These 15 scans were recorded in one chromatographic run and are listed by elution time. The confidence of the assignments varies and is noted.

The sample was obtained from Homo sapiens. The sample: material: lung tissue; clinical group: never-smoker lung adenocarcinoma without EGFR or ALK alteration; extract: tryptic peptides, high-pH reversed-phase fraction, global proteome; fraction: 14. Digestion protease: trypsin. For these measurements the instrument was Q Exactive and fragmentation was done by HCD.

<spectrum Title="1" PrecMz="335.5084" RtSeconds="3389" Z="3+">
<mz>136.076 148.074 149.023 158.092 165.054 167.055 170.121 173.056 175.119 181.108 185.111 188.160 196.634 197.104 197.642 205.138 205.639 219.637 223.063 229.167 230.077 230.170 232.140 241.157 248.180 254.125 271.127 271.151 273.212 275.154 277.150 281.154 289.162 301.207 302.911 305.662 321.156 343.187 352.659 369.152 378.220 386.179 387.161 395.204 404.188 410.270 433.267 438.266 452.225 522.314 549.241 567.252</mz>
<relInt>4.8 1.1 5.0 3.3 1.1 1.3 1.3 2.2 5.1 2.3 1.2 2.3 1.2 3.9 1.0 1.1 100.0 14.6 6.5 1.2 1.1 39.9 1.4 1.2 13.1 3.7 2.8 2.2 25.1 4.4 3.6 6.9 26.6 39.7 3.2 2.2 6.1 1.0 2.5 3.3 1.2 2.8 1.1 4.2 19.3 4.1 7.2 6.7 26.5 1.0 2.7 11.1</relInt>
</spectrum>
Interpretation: (+229.16)-AHDGGRY
How sure: good, 85%
Alternatives: none found
Species: Homo sapiens | Peptide ends: one end was not made by the enzyme | Order taken from the database: G5-Y7
Peaks accounted for:
136.076  imm Y
219.637  b2++
230.077  int(DGG)
230.170  whole tag
271.151  int(GGR)
273.212  a1
277.150  b3++
301.207  b1
305.662  b4++
321.156  y2-NH3
352.659  y6++
386.179  int(DGGR)
395.204  y3
410.270  a2
438.266  b2
452.225  y4
549.241  y5-H2O
567.252  y5

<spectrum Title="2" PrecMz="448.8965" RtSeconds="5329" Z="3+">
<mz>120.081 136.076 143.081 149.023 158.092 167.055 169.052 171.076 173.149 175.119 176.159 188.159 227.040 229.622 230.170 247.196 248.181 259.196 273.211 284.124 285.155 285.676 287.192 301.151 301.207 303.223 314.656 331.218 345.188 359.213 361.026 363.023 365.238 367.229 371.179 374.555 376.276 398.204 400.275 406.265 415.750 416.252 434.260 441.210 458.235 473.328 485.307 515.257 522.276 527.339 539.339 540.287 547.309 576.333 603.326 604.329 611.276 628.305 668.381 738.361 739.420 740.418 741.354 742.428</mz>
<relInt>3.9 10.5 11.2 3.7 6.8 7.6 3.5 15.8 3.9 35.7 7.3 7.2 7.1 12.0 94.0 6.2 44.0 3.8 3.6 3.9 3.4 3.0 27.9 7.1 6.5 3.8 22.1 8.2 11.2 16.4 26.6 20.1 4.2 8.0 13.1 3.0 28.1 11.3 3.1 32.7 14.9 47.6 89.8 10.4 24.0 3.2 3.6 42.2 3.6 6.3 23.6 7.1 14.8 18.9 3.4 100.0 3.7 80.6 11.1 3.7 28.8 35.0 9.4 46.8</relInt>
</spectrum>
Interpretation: (+229.16)-GFP(+15.99)GP(+15.99)P(+15.99)GP(+15.99)P(+15.99)GR
How sure: fair, 75%
Alternatives: none found
Peaks accounted for:
120.081  imm F
143.081  int(P(+15.99)G-CO)
158.092  y1-NH3
171.076  int(P(+15.99)G)
175.119  y1
229.622  y4++
230.170  whole tag
259.196  a1
284.124  int(P(+15.99)GP(+15.99))
287.192  b1
314.656  y6++
345.188  y3
371.179  y7++
406.265  a2
416.252  b2-H2O
434.260  b2
441.210  y4-NH3
458.235  y4
515.257  y5
547.309  b3
576.333  a4
604.329  b4
611.276  y6-NH3
628.305  y6
741.354  y7

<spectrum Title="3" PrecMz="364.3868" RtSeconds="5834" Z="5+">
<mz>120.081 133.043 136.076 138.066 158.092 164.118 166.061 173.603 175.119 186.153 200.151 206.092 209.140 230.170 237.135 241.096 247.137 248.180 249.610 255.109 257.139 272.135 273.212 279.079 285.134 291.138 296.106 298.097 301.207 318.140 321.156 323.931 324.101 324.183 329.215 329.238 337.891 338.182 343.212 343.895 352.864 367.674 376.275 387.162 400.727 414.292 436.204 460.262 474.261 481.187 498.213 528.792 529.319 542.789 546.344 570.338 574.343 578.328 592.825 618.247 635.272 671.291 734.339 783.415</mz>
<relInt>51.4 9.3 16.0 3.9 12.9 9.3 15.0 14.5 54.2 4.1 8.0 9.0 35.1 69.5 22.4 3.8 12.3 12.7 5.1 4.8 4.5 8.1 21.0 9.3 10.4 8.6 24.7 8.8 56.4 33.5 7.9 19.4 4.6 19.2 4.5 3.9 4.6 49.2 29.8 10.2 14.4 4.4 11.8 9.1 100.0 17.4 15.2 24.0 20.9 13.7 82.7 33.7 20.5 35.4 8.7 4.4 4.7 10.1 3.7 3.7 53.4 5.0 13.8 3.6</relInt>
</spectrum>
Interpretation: (+229.16)-ALDRDFHVHC(+57.02)YR
How sure: firm, 99%
Alternatives: none found
Species: Homo sapiens | Peptide ends: one end was not made by the enzyme | Order taken from the database: none
Peaks accounted for:
120.081  imm F
133.043  imm C(cam)
136.076  imm Y
158.092  y1-NH3
175.119  y1
209.140  int(HV-CO)
230.170  whole tag
237.135  int(HV)
241.096  y3-NH3++
249.610  y3++
257.139  int(FH-CO)
272.135  int(DR)
273.212  a1
285.134  int(FH)
291.138  y6+++
296.106  int(C(+57.02)Y-CO)
298.097  int(HC(+57.02))
301.207  b1
318.140  y4++
321.156  y2-NH3
324.101  int(C(+57.02)Y)
338.182  y2
343.212  b4++
367.674  y5++
387.162  int(DRD)
400.727  b5++
414.292  b2
436.204  y6++
474.261  b6++
481.187  y3-NH3
498.213  y3
529.319  b3
542.789  b7++
618.247  y4-NH3
635.272  y4
734.339  y5
783.415  b5-NH3

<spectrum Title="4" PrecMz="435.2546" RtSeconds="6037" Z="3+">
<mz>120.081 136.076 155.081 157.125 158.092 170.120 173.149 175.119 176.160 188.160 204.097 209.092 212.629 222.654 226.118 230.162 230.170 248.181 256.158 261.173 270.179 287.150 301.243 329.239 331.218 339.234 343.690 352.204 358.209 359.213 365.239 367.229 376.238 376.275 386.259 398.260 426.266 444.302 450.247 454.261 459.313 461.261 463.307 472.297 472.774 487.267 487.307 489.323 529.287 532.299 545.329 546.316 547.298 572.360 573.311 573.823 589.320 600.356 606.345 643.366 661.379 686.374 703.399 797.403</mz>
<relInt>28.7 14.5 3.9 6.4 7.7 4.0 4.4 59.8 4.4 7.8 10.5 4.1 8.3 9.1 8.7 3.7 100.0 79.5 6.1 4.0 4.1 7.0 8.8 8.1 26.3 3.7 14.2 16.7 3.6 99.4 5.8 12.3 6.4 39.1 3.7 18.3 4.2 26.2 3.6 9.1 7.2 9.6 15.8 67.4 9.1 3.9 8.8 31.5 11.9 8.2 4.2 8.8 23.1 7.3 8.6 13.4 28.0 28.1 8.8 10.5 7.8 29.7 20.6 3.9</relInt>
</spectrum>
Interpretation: (+229.16)-EIQPGAFRR at M+1
How sure: firm, 99%
Alternatives: none found
Species: Homo sapiens | Order taken from the database: G5-F7
Peaks accounted for:
120.081  imm F
155.081  int(PG)
158.092  y1-NH3
175.119  y1
226.118  int(QP)
230.170  whole tag
331.218  y2
343.690  y6-NH3++
352.204  y6++
359.213  b1
444.302  a2
461.261  y3-NH3
472.297  b2
472.774  y8++
529.287  int(PGAFR)
532.299  y4-NH3
572.360  a3
589.320  y5-NH3
600.356  b3
606.345  y5
686.374  y6-NH3
703.399  y6

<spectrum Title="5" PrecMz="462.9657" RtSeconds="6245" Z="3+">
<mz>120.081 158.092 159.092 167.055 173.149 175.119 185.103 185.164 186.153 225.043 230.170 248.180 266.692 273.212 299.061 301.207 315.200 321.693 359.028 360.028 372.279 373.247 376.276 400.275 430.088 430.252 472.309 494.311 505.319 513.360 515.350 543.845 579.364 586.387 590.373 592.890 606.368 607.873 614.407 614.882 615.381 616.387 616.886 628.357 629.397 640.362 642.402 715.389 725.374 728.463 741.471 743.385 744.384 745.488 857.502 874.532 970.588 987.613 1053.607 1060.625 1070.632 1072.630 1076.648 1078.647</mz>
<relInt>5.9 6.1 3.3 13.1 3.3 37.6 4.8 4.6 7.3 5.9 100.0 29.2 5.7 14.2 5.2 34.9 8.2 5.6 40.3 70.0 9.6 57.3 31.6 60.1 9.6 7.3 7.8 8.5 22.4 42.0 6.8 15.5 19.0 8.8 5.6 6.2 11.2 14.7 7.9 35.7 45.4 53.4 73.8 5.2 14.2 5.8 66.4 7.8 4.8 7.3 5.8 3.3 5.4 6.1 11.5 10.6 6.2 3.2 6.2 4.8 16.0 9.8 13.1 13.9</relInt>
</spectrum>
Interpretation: (+229.16)-AVIEVNK(+229.16)R
How sure: firm, 99%
Alternatives: none found
Peptide ends: one end was not made by the enzyme | Order taken from the database: none
Peaks accounted for:
158.092  y1-NH3
175.119  y1
230.170  whole tag
266.692  y2++
273.212  a1
301.207  b1
315.200  y3-NH3++
372.279  a2
373.247  y4++
400.275  b2
494.311  y6++
513.360  b3
515.350  y2-NH3
543.845  y7++
614.407  a4
629.397  y3-NH3
642.402  b4
728.463  y4-NH3
741.471  b5
745.488  y4
857.502  y5-NH3
874.532  y5
970.588  y6-NH3
987.613  y6

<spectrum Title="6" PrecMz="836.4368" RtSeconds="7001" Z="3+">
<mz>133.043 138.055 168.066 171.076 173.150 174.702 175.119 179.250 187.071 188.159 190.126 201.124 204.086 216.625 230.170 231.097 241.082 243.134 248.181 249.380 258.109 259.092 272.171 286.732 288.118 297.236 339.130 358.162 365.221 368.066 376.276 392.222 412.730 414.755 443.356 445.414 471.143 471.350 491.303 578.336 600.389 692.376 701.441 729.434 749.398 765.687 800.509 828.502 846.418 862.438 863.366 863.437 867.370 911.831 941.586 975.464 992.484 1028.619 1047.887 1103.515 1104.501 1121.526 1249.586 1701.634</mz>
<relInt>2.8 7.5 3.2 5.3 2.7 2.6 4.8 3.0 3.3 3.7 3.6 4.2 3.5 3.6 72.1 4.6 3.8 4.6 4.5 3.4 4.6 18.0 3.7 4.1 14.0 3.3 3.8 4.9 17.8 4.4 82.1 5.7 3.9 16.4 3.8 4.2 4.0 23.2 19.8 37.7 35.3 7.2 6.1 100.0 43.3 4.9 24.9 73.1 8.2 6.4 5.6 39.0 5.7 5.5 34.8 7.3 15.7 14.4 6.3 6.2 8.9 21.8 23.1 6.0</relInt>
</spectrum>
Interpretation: K(+229.16)LEEVLSTEGAEENGNSDK(+229.16)
How sure: good, 95%
Alternatives: none found
Species: Homo sapiens | Order taken from the database: K1-L2, T8-E9, G10-A11
Peaks accounted for:
187.071  int(EG)
201.124  int(LS)
230.170  whole tag
231.097  int(TE)
241.082  int(EE-H2O)
243.134  int(LE)
258.109  int(EGA)
259.092  int(EE)
288.118  int(TEG)
358.162  int(EEV)
365.221  b4++
376.276  y1
414.755  b5++
443.356  a2
471.350  b2
491.303  y2
578.336  y3
600.389  b3
692.376  y4
701.441  a4
729.434  b4
749.398  y5
800.509  a5
828.502  b5
846.418  y6-NH3
863.437  y6
941.586  b6
975.464  y7-NH3
992.484  y7
1028.619  b7
1103.515  y8-H2O
1104.501  y8-NH3
1121.526  y8
1249.586  y10

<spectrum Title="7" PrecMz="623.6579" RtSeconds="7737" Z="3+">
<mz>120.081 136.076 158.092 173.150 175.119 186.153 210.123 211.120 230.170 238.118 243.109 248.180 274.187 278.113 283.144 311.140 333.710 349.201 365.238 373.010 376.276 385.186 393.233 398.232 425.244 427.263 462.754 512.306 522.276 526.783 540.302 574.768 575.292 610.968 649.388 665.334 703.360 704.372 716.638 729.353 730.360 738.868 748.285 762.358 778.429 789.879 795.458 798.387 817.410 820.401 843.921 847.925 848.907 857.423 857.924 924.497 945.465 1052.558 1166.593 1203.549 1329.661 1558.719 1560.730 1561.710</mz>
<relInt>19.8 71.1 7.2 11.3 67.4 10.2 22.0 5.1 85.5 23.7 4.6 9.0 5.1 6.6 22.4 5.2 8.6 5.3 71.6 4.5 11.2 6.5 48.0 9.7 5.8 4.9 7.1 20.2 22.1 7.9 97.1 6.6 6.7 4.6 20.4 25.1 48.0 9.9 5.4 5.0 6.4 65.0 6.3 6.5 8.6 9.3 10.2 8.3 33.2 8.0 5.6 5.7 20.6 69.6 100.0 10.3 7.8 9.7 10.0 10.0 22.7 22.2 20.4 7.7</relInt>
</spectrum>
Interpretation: (+229.16)-YFYIQM(+15.99)Q(+0.98)IC(+57.02)K(+229.16)
How sure: fair, 80%
Alternatives: none found
Peaks accounted for:
120.081  imm F
136.076  imm Y
230.170  whole tag
365.238  a1
376.276  y1
393.233  b1
512.306  a2
540.302  b2
575.292  y7-NH3++
649.388  y3
665.334  y8++
703.360  b3
730.360  y9-NH3++
738.868  y9++
778.429  y4
1166.593  y7
1203.549  b7-NH3
1329.661  y8

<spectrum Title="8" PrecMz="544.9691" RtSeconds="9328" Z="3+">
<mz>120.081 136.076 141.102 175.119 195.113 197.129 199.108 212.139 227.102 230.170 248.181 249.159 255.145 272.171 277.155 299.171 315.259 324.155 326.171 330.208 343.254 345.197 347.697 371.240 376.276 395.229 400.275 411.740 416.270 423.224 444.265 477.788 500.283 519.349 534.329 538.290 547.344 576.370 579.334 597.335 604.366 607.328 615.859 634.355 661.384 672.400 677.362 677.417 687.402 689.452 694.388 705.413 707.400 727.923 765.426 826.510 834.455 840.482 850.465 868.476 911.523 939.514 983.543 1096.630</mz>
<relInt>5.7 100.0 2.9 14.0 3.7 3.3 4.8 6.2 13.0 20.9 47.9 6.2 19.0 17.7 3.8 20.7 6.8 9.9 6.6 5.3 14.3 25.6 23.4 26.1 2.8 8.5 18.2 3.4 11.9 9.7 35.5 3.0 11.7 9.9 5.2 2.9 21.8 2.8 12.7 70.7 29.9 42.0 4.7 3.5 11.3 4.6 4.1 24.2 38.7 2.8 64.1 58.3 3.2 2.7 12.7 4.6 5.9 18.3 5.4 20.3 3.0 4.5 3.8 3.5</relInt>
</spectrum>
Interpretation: (+229.16)-LGFGTYAPPEVPR
How sure: firm, 99%
Alternatives: none found
Peptide ends: one end was not made by the enzyme | Order taken from the database: none
Peaks accounted for:
120.081  imm F
136.076  imm Y
175.119  y1
195.113  int(PP)
197.129  int(VP)
199.108  int(PE-CO)
227.102  int(PE)
230.170  whole tag
255.145  y2-NH3
272.171  y2
299.171  y5++
315.259  a1
324.155  int(PPE)
326.171  int(PEV)
343.254  b1
347.697  y6++
371.240  y3
400.275  b2
423.224  int(PPEV)
500.283  y4
519.349  a3
547.344  b3
576.370  a4
597.335  y5
604.366  b4
677.362  y6-NH3
677.417  a5
687.402  b5-H2O
694.388  y6
705.413  b5
765.426  y7
840.482  a6
850.465  b6-H2O
868.476  b6
911.523  a7
939.514  b7

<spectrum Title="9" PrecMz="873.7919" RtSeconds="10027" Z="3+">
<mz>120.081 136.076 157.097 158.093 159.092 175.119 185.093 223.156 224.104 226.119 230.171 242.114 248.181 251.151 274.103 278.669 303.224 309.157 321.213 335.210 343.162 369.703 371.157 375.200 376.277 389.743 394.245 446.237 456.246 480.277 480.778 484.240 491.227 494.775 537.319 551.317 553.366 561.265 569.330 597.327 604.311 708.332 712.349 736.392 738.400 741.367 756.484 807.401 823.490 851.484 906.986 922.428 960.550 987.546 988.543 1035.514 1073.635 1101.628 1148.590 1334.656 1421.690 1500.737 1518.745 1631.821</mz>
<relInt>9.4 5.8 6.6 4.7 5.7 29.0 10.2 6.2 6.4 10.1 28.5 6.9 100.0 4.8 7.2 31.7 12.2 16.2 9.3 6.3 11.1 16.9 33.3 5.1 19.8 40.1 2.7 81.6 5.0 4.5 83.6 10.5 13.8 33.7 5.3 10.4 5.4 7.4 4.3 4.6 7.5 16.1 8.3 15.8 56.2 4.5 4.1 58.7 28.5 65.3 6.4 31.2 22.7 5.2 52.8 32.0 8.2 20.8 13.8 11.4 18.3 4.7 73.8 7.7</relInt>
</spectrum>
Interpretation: (+229.16)-Q(-17.03)APQTIHLPSGEILDVFDAAER
How sure: tentative, 40%
Alternatives: (+229.16)-QAPQ(-17.03)TIHLPSGEILDVFDAAER (speculative, 35%)
Peaks accounted for (top candidate):
120.081  imm F
157.097  int(PS-CO)
158.093  y1-NH3
175.119  y1
185.093  int(PS)
223.156  int(IH-CO)
224.104  int(PSG-H2O)
226.119  int(PQ)
230.171  whole tag
242.114  int(PSG)
251.151  int(IH)
274.103  int(SGE)
371.157  int(PSGE)
375.200  y3
446.237  y4
484.240  int(PSGEI)
494.775  b7++
551.317  b8++
561.265  y5
597.327  int(PSGEIL)
708.332  y6
736.392  b12++
738.400  b5
807.401  y7
823.490  a6
851.484  b6
906.986  b15++
922.428  y8
960.550  a7
988.543  b7
1035.514  y9
1073.635  a8
1101.628  b8
1148.590  y10
1334.656  y12
1421.690  y13
1500.737  y14-H2O
1518.745  y14
1631.821  y15

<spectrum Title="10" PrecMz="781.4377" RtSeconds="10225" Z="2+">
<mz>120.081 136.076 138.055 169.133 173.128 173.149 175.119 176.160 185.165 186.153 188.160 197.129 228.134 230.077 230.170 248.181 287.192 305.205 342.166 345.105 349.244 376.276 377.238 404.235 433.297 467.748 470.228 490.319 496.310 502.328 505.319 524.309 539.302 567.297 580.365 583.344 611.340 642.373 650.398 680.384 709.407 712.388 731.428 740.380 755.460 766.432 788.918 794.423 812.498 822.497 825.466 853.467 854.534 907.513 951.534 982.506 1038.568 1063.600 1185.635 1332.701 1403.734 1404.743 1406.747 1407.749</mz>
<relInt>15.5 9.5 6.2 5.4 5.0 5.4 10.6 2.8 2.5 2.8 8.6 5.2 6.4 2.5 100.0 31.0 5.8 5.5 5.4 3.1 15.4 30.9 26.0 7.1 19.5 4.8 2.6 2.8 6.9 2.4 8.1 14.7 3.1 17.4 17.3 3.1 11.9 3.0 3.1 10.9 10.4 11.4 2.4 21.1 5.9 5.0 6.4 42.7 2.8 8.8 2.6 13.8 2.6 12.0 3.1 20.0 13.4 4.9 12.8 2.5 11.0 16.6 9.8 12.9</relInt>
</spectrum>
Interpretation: (+229.16)-FFSELEFGK(+229.16)
How sure: firm, 99%
Alternatives: none found
Species: Homo sapiens | Order taken from the database: none
Peaks accounted for:
120.081  imm F
230.170  whole tag
349.244  a1
376.276  y1
377.238  b1
433.297  y2
496.310  a2
524.309  b2
580.365  y3
583.344  a3
611.340  b3
709.407  y4
712.388  a4
740.380  b4
822.497  y5
825.466  a5
853.467  b5
951.534  y6
982.506  b6
1038.568  y7
1185.635  y8

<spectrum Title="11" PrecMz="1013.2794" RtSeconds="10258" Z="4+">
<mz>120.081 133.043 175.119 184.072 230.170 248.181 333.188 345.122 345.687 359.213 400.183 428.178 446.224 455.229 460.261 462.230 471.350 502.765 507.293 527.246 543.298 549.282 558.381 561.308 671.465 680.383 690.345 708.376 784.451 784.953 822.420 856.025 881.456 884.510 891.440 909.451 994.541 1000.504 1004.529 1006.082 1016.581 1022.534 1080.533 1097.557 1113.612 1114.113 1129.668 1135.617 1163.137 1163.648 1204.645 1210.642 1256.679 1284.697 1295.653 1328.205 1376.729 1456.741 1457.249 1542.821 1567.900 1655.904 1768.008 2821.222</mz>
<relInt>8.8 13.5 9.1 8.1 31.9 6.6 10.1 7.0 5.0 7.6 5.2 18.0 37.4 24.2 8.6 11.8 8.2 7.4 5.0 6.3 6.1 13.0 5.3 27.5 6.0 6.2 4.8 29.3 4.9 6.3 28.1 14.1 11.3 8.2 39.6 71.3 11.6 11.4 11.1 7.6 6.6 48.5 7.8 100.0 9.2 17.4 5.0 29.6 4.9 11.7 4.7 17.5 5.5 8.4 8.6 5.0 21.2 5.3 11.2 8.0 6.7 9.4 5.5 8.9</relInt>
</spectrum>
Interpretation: (+229.16)-ETTFNSLLC(+57.02)PSGGEVSEELSLK(+229.16)LPPNVVEESAR at M+3
How sure: firm, 99%
Alternatives: none found
Species: Homo sapiens | Order taken from the database: G12-E14, S16-L19, S20-L21, P25-V27, V28-E29, S31-A32
Peaks accounted for:
120.081  imm F
133.043  imm C(cam)
175.119  y1
230.170  whole tag
333.188  y3
345.122  int(C(+57.02)PS)
359.213  b1
428.178  int(PSGGE)
460.261  b2
462.230  y4
471.350  int(LK(+229.16))
507.293  int(PPNVV)
527.246  int(PSGGEV)
543.298  b3-H2O
549.282  y10++
558.381  int(SLK(+229.16))
561.308  b3
671.465  int(LSLK(+229.16))
680.383  a4
690.345  y6
708.376  b4
784.451  y12++
784.953  y12++ iso1
822.420  b5
881.456  a6
884.510  y14++
891.440  b6-H2O
909.451  b6
994.541  a7
1000.504  y9
1004.529  b7-H2O
1022.534  b7
1080.533  y10-NH3
1097.557  y10
1113.612  y18++
1114.113  y18++ iso1
1135.617  b8
1163.137  y19++
1163.648  y19++ iso1
1210.642  y11
1284.697  y22++
1295.653  b9
1328.205  y23++
1376.729  y24++
1456.741  y25++
1457.249  y25++ iso1
1567.900  y12
1768.008  y14

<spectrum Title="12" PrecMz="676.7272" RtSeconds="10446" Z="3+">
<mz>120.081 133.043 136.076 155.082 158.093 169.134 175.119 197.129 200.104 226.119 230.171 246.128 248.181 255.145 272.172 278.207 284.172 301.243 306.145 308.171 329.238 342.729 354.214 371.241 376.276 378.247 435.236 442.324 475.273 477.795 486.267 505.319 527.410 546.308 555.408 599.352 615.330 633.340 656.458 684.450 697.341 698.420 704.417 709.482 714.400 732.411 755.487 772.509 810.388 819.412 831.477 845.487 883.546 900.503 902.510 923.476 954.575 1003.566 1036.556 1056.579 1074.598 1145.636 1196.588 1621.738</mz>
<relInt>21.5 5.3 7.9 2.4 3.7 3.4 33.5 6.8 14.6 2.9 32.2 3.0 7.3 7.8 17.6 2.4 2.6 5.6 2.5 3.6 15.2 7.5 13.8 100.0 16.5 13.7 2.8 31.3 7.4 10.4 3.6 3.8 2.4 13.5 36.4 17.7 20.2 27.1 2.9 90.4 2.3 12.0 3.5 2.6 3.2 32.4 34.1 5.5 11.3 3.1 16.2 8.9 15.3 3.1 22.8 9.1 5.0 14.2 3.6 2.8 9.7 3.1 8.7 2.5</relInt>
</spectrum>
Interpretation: (+229.16)-VLLEAQAATGFVIDPVR
How sure: firm, 98%
Alternatives: none found
Species: Homo sapiens | Peptide ends: one end was not made by the enzyme | Order taken from the database: P15-V16
Peaks accounted for:
120.081  imm F
158.093  y1-NH3
169.134  int(PV-CO)
175.119  y1
197.129  int(PV)
200.104  int(AQ)
230.171  whole tag
301.243  a1
306.145  int(TGF)
329.238  b1
354.214  y3-NH3
371.241  y3
442.324  b2
486.267  y4
527.410  a3
555.408  b3
599.352  y5
656.458  a4
684.450  b4
698.420  y6
755.487  b5
845.487  y7
883.546  b6
902.510  y8
954.575  b7
1003.566  y9
1056.579  y10-H2O
1074.598  y10
1145.636  y11

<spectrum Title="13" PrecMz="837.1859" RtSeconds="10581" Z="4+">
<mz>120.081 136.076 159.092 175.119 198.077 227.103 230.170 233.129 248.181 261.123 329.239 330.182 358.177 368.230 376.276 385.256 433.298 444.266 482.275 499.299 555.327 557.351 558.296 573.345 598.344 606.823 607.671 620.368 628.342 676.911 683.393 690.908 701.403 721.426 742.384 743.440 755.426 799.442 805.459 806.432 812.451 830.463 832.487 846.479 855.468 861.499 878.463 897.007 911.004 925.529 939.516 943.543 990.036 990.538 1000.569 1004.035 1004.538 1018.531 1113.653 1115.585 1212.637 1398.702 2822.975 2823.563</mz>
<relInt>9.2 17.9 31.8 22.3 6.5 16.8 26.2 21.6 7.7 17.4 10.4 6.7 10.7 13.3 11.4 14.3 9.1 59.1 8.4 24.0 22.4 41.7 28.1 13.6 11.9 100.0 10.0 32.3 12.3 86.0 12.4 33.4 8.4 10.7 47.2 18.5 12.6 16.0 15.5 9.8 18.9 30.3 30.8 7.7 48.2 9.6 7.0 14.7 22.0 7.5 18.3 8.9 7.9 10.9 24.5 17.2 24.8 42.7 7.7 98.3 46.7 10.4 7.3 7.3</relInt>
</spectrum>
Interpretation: (+229.16)-VDIWSLGIM(+15.99)AIEMIEGEPPYLNENPLR at M+1
How sure: tentative, 55%
Alternatives: (+229.16)-VDIWSLGIMAIEM(+15.99)IEGEPPYLNENPLR at M+1 (tentative, 45%)
Species: Homo sapiens
Peaks accounted for (top candidate):
136.076  imm Y
159.092  imm W
175.119  y1
227.103  int(EP)
230.170  whole tag
233.129  int(PY-CO)
261.123  int(PY)
329.239  b1
358.177  int(PPY)
368.230  y3-NH3
385.256  y3
444.266  b2
482.275  y4-NH3
499.299  y4
557.351  b3
558.296  y9++
606.823  y10++
628.342  y5
742.384  y6
812.451  b5-H2O
830.463  b5
855.468  y7
925.529  b6-H2O
943.543  b6
1000.569  b7
1018.531  y8
1113.653  b8
1115.585  y9
1212.637  y10
1398.702  y12

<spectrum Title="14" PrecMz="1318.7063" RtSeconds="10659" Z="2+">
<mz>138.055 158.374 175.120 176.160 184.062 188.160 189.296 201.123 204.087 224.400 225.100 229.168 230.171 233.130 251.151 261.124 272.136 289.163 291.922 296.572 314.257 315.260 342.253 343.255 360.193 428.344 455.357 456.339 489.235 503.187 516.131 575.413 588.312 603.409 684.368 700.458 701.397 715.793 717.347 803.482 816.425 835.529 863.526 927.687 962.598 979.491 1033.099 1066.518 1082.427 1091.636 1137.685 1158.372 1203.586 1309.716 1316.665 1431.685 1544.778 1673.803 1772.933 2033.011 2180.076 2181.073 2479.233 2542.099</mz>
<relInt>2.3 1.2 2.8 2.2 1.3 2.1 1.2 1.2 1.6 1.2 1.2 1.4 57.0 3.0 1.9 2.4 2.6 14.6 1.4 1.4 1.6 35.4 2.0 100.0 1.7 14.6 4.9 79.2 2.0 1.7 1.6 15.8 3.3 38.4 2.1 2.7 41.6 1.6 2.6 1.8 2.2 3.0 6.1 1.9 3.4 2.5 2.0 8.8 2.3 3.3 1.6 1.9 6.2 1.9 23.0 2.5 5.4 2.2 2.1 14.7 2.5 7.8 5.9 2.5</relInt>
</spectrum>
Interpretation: (+229.16)-LIFPYVELDLHSYDLGIENR at M+1
How sure: firm, 99%
Alternatives: none found
Species: Homo sapiens | Order taken from the database: G16-E18
Peaks accounted for:
175.120  y1
225.100  int(HS)
230.171  whole tag
233.130  int(PY-CO)
251.151  int(LH)
261.124  int(PY)
272.136  y2-NH3
289.163  y2
315.260  a1
343.255  b1
360.193  int(PYV)
428.344  a2
456.339  b2
489.235  int(PYVE)
503.187  int(HSYD)
575.413  a3
588.312  y5
603.409  b3
684.368  y6-NH3
700.458  b4
701.397  y6
717.347  int(PYVELD)
816.425  y7
835.529  a5
863.526  b5
962.598  b6
979.491  y8
1066.518  y9
1091.636  b7
1203.586  y10
1316.665  y11
1431.685  y12
1544.778  y13
2033.011  y17
2180.076  y18
2181.073  y18 iso1

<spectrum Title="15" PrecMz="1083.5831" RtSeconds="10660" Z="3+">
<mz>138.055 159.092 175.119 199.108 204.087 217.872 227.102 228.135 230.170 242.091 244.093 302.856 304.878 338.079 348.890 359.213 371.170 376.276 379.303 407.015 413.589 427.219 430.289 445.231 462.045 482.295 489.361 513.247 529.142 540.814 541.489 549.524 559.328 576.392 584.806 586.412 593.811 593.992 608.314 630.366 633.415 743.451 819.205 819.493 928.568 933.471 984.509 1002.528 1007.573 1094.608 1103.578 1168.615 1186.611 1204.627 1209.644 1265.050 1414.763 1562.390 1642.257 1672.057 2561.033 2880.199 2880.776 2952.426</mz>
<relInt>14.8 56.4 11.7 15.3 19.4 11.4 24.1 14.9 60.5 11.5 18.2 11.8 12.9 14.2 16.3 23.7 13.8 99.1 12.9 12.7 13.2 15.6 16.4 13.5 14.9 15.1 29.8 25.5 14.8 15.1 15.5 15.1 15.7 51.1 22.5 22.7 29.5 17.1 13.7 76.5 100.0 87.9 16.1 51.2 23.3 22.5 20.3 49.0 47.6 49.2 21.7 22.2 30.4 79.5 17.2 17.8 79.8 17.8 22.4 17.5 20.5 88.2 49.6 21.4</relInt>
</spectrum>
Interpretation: (+229.16)-ELSAIGSDTTPLPSWAALNSSTWGSLK(+229.16) at M+1
How sure: fair, 80%
Alternatives: (+229.16)-ELSAIGSDTTPLPSWAALN(+0.98)SSTWGSLK(+229.16) (speculative, 15%)
Species: Homo sapiens
Peaks accounted for (top candidate):
159.092  imm W
199.108  int(TP)
228.135  int(LN)
230.170  whole tag
359.213  b1
371.170  int(PSW)
376.276  y1
489.361  y2
513.247  int(PSWAA)
559.328  b3
576.392  y3
630.366  b4
633.415  y4
743.451  b5
819.493  y5
1002.528  b8
1007.573  y7
1094.608  y8
1103.578  b9
1186.611  b10-H2O
1204.627  b10
1414.763  b12